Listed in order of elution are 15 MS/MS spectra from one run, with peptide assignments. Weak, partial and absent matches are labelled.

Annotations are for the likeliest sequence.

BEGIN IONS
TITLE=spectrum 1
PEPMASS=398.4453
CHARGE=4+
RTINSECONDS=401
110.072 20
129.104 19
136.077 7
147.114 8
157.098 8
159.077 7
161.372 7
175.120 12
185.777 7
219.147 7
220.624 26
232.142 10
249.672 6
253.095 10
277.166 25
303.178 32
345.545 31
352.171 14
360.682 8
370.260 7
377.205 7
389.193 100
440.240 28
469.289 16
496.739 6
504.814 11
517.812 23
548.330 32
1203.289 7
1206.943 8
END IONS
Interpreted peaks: nothing assigned
Likeliest peptide: not identified

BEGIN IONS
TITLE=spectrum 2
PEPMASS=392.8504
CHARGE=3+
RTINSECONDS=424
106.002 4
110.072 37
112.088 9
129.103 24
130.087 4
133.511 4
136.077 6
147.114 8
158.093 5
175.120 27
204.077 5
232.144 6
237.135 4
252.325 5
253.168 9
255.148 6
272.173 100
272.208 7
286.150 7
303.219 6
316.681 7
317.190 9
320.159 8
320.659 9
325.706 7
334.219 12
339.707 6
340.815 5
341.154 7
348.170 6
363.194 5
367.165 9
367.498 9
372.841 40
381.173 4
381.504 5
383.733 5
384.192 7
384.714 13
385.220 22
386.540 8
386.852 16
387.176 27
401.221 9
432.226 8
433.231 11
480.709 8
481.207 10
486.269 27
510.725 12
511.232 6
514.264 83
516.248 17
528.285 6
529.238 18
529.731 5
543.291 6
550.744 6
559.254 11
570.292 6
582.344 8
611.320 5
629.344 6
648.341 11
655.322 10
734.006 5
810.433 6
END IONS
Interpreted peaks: nothing assigned
Likeliest peptide: no confident match

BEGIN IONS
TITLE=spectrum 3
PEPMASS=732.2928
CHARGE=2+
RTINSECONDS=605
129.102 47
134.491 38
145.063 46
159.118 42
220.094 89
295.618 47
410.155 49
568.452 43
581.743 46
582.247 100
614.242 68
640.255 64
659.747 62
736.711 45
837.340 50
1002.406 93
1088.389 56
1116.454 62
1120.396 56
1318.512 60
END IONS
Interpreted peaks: nothing assigned
Likeliest peptide: no reliable match

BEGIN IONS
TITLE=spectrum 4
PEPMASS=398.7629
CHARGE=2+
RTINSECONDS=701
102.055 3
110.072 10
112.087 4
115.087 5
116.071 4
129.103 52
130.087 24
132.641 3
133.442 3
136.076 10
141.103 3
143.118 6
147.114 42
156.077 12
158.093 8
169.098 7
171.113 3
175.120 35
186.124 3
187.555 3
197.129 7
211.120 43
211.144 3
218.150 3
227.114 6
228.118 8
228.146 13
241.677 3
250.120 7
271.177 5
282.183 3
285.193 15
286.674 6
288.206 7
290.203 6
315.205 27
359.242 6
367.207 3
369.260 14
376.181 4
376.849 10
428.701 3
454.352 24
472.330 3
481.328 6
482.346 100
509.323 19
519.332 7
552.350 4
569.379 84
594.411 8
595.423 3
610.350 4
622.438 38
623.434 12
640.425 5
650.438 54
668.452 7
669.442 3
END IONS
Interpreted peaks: y5 = 569.379, b2-NH3 = 211.120, y1 = 175.120, b5 = 509.323, y5++ = 285.193, b2 = 228.146, y1-NH3 = 158.093, y2 = 288.206, y3 = 359.242, a5 = 481.328, y2-NH3 = 271.177, imm(R-NH3) = 112.087, y5-NH3 = 552.350, int PLA = 282.183, y4 = 472.330
Likeliest peptide: ARPLAIR
Probability correct: 85%
Also possible: none of these, 15%
Theoretical neutral mass: 795.5079 Da; Cleavages seen: 5 of 6
Likely interfering peptide: RVIIPAK, charge 2, m/z 398.78; its peaks: y1 = 147.114, y2 = 218.150, y3 = 315.205, b3 = 369.260, b4 = 482.346, b6 = 650.438

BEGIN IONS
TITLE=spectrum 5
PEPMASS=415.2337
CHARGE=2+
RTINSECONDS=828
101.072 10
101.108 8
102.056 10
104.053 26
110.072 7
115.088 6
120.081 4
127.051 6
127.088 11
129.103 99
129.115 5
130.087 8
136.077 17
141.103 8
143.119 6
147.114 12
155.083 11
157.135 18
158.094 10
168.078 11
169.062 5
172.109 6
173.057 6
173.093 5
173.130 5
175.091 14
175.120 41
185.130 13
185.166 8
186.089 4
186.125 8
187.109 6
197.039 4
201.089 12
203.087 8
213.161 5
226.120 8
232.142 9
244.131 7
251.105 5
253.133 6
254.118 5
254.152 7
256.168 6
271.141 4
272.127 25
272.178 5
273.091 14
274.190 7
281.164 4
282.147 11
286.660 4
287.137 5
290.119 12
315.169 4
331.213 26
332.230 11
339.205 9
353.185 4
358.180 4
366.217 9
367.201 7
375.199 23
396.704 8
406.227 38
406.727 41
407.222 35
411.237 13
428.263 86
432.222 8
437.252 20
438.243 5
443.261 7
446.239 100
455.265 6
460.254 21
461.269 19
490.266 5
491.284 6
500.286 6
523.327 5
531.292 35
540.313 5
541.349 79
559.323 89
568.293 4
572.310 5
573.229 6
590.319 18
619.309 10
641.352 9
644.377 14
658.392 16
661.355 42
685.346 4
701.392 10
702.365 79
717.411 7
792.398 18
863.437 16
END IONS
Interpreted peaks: y1 = 175.120, precursor-H2O++ = 406.227, y5 = 531.292, y3 = 331.213, y4 = 460.254, y6 = 644.377, b3-NH3 = 282.147, b2-H2O = 168.078, a1 = 101.072, a2 = 158.094, imm(E) = 102.056, y7 = 701.392, y2 = 232.142, imm(R) = 129.115, b2-NH3 = 169.062, b2 = 186.089, b3-H2O = 281.164, b4-NH3 = 353.185
Likeliest peptide: QGLAEVGR
Probability correct: 99%
Also possible: nothing close
Theoretical neutral mass: 828.4454 Da; Cleavages seen: 7 of 7
Likely interfering peptide: QAALAMAEEGKK, charge 3, m/z 416.22; its peaks: y1 = 147.114, b3 = 271.141, y3 = 332.230, b5 = 455.265, y5 = 590.319, y6 = 661.355, y7 = 792.398, y8 = 863.437

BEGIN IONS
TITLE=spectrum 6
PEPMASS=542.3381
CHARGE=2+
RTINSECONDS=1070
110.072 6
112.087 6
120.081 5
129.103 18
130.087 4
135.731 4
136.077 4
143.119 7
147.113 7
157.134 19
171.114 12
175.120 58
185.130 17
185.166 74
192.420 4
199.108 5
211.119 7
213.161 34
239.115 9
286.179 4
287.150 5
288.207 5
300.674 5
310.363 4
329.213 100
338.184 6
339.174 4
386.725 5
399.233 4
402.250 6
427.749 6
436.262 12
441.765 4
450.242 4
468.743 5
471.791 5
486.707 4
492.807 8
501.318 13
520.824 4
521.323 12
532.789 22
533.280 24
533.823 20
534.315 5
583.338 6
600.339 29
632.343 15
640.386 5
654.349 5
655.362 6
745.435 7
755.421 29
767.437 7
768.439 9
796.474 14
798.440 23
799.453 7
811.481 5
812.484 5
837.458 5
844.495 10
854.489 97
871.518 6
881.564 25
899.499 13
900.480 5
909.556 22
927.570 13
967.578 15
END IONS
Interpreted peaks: y5++ = 329.213, y7-NH3 = 854.489, a2 = 185.166, y1 = 175.120, b2 = 213.161, y6-NH3 = 755.421, a8 = 881.564, b8 = 909.556, precursor-NH3++ = 533.823, y8-NH3 = 967.578, b7 = 796.474, y4 = 501.318, y7++ = 436.262, y8++ = 492.807, y7-NH3++ = 427.749, imm(R-NH3) = 112.087, y7 = 871.518, y3 = 402.250, y5-NH3 = 640.386, y6++ = 386.725, y2 = 288.207
Likeliest peptide: VIVDRVNLR
Probability correct: 99%
Also possible: nothing close
Theoretical neutral mass: 1082.6560 Da; Cleavages seen: 8 of 8

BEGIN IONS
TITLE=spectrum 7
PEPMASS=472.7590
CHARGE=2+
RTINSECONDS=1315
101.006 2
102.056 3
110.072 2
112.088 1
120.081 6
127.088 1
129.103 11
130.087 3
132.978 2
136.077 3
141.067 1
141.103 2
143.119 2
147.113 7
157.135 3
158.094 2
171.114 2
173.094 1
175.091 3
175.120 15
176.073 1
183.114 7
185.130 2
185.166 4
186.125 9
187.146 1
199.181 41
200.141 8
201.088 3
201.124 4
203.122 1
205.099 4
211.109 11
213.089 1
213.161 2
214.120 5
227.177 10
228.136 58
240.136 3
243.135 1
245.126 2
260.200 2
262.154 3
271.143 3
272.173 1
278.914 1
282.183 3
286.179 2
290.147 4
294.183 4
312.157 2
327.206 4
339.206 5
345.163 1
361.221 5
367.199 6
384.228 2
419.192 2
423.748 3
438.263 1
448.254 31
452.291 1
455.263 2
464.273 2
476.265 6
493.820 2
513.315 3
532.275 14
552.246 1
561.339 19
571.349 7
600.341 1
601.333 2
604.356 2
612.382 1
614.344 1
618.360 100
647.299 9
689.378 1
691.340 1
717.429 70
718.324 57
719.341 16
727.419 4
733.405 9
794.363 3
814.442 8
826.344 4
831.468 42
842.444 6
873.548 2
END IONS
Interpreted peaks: a2 = 199.181, y1 = 175.120, y4 = 532.275, b2 = 227.177, y5 = 647.299, y2 = 290.147, imm(E) = 102.056, y1-NH3 = 158.094, y3 = 419.192, imm(R-NH3) = 112.088
Likeliest peptide: LIADLEDR
Probability correct: 85%
Also possible: none of these, 15%
Theoretical neutral mass: 943.4975 Da; Cleavages seen: 6 of 7

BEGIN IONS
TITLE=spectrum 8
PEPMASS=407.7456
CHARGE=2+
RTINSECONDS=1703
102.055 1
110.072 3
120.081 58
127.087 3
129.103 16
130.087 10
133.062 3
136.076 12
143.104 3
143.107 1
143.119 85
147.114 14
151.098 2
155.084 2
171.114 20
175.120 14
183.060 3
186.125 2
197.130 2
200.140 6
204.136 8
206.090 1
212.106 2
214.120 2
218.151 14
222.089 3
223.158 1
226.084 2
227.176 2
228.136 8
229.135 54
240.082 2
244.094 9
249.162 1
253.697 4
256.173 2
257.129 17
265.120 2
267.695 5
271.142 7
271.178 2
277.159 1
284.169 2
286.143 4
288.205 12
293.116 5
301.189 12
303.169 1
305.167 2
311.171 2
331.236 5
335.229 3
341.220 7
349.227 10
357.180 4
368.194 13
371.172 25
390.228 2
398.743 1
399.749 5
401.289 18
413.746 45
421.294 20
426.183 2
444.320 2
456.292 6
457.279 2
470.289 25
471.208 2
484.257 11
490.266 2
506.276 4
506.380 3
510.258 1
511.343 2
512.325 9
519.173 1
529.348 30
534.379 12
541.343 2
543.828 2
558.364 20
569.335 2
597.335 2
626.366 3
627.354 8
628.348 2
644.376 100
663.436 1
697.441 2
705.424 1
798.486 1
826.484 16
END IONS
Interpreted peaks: y5 = 644.376, a2 = 143.119, y4 = 529.348, b2 = 171.114, y3 = 401.289, y1 = 175.120, y2 = 288.205, y4-NH3 = 512.325, y5-NH3 = 627.354, b3 = 286.143, int LDQ = 357.180, y5-H2O = 626.366, y2-NH3 = 271.178, b5-NH3 = 510.258, precursor-H2O++ = 398.743
Likeliest peptide: GLDQLLR
Probability correct: 75%
Also possible: none of these, 25%

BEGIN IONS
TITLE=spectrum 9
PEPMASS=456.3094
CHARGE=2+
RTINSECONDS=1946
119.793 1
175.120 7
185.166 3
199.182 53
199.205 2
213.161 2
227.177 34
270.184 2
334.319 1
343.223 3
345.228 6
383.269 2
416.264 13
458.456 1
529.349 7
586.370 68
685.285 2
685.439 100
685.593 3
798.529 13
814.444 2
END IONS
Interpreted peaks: y7 = 685.439, y6 = 586.370, a2 = 199.182, b2 = 227.177, y8 = 798.529, y4 = 416.264, y5 = 529.349, y1 = 175.120, y3 = 345.228, int LV-CO = 185.166, y7++ = 343.223, int LV = 213.161, int LVG = 270.184, b4 = 383.269
Likeliest peptide: LLVGLAGLR
Probability correct: 99%
Also possible: nothing close
Theoretical neutral mass: 910.5964 Da; Cleavages seen: 7 of 8

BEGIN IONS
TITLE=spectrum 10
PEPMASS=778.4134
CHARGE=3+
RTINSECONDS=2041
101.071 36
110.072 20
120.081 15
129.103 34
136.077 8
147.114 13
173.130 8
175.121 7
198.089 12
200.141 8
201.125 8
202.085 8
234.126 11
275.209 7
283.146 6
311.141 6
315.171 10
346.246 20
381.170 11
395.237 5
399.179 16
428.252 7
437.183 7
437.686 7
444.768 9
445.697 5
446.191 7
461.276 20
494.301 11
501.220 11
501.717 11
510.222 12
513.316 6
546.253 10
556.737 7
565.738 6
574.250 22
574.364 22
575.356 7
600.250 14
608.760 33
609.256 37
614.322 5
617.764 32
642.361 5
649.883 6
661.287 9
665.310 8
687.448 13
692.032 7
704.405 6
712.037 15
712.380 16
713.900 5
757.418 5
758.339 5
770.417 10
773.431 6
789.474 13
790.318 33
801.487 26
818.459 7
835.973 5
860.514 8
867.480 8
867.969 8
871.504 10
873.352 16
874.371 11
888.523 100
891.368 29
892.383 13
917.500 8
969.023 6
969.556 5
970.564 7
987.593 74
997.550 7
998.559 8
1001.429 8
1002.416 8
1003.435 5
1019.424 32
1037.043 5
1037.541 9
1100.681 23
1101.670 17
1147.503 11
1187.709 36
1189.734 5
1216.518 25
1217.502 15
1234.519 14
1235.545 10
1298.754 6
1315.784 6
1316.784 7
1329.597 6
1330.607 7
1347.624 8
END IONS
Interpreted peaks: nothing assigned
Likeliest peptide: no reliable match
Seems to contain ions of: NFHFDETQQSLVSNILDAKK, charge 3, m/z 778.73; its peaks: y1 = 147.114, y2 = 275.209, y3 = 346.246, b3 = 399.179, b6 = 790.318, y7 = 801.487, b7 = 891.368, b8 = 1019.424, b10 = 1234.519

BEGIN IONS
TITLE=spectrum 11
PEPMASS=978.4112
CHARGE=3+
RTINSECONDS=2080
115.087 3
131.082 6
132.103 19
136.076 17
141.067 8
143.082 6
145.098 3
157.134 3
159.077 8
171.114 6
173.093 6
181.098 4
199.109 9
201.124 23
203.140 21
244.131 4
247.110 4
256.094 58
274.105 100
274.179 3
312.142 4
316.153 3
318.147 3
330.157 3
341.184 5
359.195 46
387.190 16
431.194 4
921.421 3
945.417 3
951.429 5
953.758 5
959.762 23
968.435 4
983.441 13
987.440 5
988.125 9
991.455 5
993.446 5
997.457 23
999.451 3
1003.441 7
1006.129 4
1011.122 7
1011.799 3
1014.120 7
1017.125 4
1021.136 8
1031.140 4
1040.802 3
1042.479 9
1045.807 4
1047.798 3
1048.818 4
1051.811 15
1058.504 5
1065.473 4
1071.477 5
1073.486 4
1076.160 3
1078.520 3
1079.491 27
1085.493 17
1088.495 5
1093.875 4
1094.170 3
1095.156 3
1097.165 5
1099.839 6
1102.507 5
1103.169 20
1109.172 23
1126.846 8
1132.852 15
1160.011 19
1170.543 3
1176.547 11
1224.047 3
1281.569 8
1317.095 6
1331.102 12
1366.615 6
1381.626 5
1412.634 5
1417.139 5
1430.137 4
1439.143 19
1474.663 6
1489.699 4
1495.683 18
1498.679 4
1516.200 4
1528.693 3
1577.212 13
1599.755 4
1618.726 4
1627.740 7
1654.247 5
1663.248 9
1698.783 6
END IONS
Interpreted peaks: nothing assigned
Likeliest peptide: no reliable match

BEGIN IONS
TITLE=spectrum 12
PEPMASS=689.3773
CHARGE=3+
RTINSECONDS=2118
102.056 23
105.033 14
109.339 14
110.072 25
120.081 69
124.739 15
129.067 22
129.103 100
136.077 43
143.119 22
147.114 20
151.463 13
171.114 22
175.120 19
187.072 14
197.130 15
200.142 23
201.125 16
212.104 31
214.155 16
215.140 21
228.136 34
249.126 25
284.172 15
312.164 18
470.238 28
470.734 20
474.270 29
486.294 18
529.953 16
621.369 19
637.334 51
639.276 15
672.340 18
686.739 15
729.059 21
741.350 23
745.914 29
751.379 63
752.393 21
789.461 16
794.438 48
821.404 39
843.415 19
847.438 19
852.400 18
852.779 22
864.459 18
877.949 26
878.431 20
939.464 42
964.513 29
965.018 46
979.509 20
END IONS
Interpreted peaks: nothing assigned
Likeliest peptide: unassigned

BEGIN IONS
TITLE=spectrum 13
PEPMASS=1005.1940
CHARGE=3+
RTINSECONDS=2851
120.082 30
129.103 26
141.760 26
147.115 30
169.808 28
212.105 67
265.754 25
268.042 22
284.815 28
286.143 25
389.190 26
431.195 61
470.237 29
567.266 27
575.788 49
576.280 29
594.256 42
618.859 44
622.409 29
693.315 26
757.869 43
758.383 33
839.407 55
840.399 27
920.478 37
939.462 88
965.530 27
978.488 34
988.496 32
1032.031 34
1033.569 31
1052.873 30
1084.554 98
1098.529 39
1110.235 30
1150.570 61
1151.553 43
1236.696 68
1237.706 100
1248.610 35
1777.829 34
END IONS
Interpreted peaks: nothing assigned
Likeliest peptide: unidentified

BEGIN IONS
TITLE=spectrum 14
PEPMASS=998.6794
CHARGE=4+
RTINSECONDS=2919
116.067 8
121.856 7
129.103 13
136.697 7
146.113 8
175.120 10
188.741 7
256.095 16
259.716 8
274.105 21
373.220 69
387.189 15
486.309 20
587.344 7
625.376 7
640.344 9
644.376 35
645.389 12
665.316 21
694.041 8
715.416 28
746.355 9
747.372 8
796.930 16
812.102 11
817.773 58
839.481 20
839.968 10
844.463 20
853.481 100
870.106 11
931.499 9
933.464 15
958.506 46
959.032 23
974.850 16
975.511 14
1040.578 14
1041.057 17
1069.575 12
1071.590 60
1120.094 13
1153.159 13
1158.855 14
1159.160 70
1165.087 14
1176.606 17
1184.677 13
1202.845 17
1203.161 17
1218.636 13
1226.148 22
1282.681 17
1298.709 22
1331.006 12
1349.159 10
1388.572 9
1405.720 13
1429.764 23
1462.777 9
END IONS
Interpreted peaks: nothing assigned
Likeliest peptide: not identified

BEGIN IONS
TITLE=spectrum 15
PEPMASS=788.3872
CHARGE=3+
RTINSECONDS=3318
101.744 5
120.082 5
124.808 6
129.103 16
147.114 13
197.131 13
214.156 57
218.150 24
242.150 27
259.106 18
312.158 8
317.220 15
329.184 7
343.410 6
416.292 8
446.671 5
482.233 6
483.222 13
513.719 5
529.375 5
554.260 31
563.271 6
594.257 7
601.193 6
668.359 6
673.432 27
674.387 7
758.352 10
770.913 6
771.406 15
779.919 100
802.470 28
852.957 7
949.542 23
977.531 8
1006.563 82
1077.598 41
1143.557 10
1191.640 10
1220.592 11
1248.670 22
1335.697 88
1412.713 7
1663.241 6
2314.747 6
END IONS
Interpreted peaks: nothing assigned
Likeliest peptide: not identified
Seems to contain ions of: QISGNAGFEGSIVVAK, charge 2, m/z 788.92; its peaks: y1 = 147.114, y2 = 218.150, b2 = 242.150, y3 = 317.220, b3 = 329.184, y8 = 802.470, y9 = 949.542, y10 = 1006.563, y11 = 1077.598, y12 = 1191.640, y14 = 1335.697

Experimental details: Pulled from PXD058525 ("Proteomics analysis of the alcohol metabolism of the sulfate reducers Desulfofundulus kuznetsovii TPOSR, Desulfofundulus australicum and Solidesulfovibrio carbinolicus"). The sample: material: cells; genotype: wild type; treatment: electron donor: methanol; dose: 20 mM; medium: sulfate basal medium with cobalt and vitamin B12; time: mid-exponential phase. Proteins were proteolysed with trypsin. Spectra were recorded on Orbitrap Exploris 480 using HCD fragmentation.